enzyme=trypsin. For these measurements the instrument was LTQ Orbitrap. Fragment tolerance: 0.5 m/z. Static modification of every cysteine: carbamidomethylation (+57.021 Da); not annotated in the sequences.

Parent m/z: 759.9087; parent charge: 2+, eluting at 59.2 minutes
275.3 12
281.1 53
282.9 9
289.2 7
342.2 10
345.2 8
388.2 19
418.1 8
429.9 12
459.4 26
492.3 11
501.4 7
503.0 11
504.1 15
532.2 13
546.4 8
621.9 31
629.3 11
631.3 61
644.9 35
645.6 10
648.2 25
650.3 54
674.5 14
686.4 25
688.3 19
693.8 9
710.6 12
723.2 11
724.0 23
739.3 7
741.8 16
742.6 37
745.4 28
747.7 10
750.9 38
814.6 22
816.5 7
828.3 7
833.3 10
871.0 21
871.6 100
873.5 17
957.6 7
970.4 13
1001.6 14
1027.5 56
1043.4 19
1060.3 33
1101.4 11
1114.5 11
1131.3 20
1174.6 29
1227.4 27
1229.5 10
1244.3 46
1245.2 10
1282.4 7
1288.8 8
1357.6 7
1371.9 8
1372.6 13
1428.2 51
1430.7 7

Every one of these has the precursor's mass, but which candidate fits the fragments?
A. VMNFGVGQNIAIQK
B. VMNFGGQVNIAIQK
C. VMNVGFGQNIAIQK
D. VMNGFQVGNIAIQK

Best fit: A

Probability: 0.99
Fragment assignments: 275.3 is y2; 345.2 is b3; 388.2 is y3; 459.4 is y4; 492.3 is b4; 532.2 is b5-NH3; 631.3 is b6-NH3; 644.9 is y12²⁺; 648.2 is b6; 686.4 is y6; 688.3 is b7-NH3; 710.6 is y13²⁺; 750.9 is parent-H2O²⁺; 814.6 is y7; 816.5 is b8-NH3; 833.3 is b8; 871.6 is y8; 970.4 is y9; 1027.5 is y10; 1043.4 is b10-NH3; 1060.3 is b10; 1114.5 is b11-NH3; 1131.3 is b11; 1174.6 is y11; 1227.4 is b12-NH3; 1244.3 is b12; 1245.2 is b12 iso1; 1288.8 is y12; 1372.6 is b13